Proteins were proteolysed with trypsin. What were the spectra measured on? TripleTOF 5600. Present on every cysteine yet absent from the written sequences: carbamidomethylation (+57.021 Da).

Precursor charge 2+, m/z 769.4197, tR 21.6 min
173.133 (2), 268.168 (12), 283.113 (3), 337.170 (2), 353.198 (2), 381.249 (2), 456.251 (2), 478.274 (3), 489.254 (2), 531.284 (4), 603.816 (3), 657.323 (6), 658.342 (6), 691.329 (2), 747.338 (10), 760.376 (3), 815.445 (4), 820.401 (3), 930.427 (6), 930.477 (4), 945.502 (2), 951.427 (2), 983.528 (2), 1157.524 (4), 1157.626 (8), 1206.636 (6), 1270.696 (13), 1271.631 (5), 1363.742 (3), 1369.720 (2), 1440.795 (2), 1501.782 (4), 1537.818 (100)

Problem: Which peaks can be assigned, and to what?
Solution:
268.168  b3
381.249  b4
456.251  int. LNLD
478.274  b5-17
531.284  y4
815.445  y7
930.477  y8
1270.696  y11
1363.742  b13
1369.720  y12
1440.795  y13

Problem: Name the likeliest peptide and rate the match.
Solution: PAVLNLDNGIQIDR
Estimated probability: 0.99

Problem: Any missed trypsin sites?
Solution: No missed sites.